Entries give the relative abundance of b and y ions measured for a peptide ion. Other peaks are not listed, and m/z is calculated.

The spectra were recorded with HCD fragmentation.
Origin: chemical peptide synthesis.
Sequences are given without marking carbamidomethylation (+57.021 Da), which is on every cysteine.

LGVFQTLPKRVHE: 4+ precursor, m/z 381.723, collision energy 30
383.222 | 1000 "y6++"; 765.437 | 800 "y6+"; 627.851 | 540 "y10++"; 554.317 | 290 "y9++"; 490.288 | 280 "y8++";
545.308 | 230 "b5+"; 270.181 | 180 "b3+"; 979.568 | 160 "y8+"; 439.764 | 130 "y7++"; 668.384 | 130 "y5+";
171.113 | 120 "b2+"; 285.119 | 110 "y2+"; 148.060 | 90 "y1+"; 540.289 | 80 "y4+"; 878.521 | 80 "y7+";
417.250 | 60 "b4+"; 418.903 | 30 "y10+++"; 334.696 | 20 "y5++"

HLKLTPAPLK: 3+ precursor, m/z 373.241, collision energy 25
525.340 | 1000 "y5+"; 357.250 | 750 "y3+"; 263.173 | 690 "y5++"; 147.113 | 360 "y1+"; 297.192 | 320 "b5++";
429.763 | 250 "b8++"; 251.150 | 230 "b2+"; 428.287 | 230 "y4+"; 381.237 | 220 "b7++"; 593.377 | 120 "b5+";
486.305 | 90 "b9++"; 345.719 | 80 "b6++"; 379.245 | 80 "b3+"; 761.467 | 80 "b7+"; 313.697 | 70 "y6++";
492.329 | 70 "b4+"; 626.387 | 70 "y6+"; 260.197 | 60 "y2+"; 246.668 | 40 "b4++"; 739.471 | 30 "y7+";
179.128 | 20 "y3++"; 490.829 | 20 "y9++"; 690.430 | 20 "b6+"

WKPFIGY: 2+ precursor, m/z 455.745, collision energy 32
182.081 | 1000 "y1+"; 239.103 | 550 "y2+"; 559.303 | 250 "b4+"; 315.182 | 80 "b2+"; 412.234 | 40 "b3+";
672.387 | 40 "b5+"; 352.187 | 30 "y3+"; 729.408 | 30 "b6+"

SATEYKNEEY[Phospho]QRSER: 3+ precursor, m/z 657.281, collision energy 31
791.338 | 1000 "y11++"; 906.383 | 800 "y13++"; 645.759 | 725 "y9++"; 709.807 | 700 "y10++"; 855.860 | 413 "y12++";
159.076 | 338 "b2+"; 175.119 | 150 "y1+"; 260.124 | 150 "b3+"; 459.695 | 150 "y6++"; 524.216 | 138 "y7++";
898.362 | 125 "b14++"; 389.167 | 88 "b4+"; 588.738 | 75 "y8++"; 274.151 | 38 "y4++"; 391.194 | 38 "y3+";
552.230 | 38 "b5+"; 918.383 | 38 "y6+"; 941.902 | 38 "y14++"; 338.180 | 25 "y5++"; 923.411 | 25 "b8+";
1047.426 | 25 "y7+"; 1290.511 | 25 "y9+"; 1052.453 | 13 "b9+"

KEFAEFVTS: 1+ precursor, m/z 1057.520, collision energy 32
851.430 | 1000 "b7+"; 752.361 | 930 "b6+"; 605.293 | 730 "b5+"; 405.213 | 400 "b3+"; 476.250 | 330 "b4+";
952.477 | 310 "b8+"; 258.145 | 250 "b2+"; 207.098 | 50 "y2+"; 653.314 | 20 "y6+"

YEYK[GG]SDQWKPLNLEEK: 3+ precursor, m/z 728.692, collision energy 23
946.481 | 1000 "y14++"; 293.113 | 320 "b2+"; 842.462 | 310 "y7+"; 743.880 | 290 "y12++"; 864.949 | 250 "y13++";
1011.002 | 170 "y15++"; 698.314 | 90 "b4+"; 642.851 | 80 "y10++"; 954.960 | 80 "b14++"; 1214.511 | 80 "b8+";
671.807 | 70 "b9++"; 276.155 | 60 "y2+"; 700.364 | 50 "y11++"; 1019.481 | 50 "b15++"; 456.177 | 40 "b3+";
485.782 | 40 "y8++"; 900.373 | 40 "b6+"; 147.113 | 30 "y1+"; 421.735 | 30 "y7++"; 970.557 | 30 "y8+";
890.439 | 20 "b13++"; 1028.432 | 20 "b7+"; 785.346 | 10 "b5+"

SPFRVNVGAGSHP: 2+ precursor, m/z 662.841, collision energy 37
1072.553 | 1000 "b11+"; 985.521 | 390 "b10+"; 116.071 | 270 "y1+"; 928.500 | 160 "b9+"; 253.130 | 150 "y2+";
857.463 | 140 "b8+"; 605.310 | 130 "b12++"; 701.373 | 120 "b6+"; 800.441 | 110 "b7+"; 429.235 | 90 "b8++";
488.262 | 90 "b4+"; 1209.612 | 80 "b12+"; 493.264 | 60 "b10++"; 185.092 | 50 "b2+"; 464.754 | 50 "b9++";
525.242 | 40 "y6+"; 587.330 | 40 "b5+"; 351.190 | 30 "b6++"; 397.183 | 30 "y4+"; 400.724 | 30 "b7++";
332.160 | 20 "b3+"; 340.162 | 20 "y3+"; 468.220 | 20 "y5+"; 536.780 | 20 "b11++"; 837.421 | 20 "y9+";
738.353 | 10 "y8+"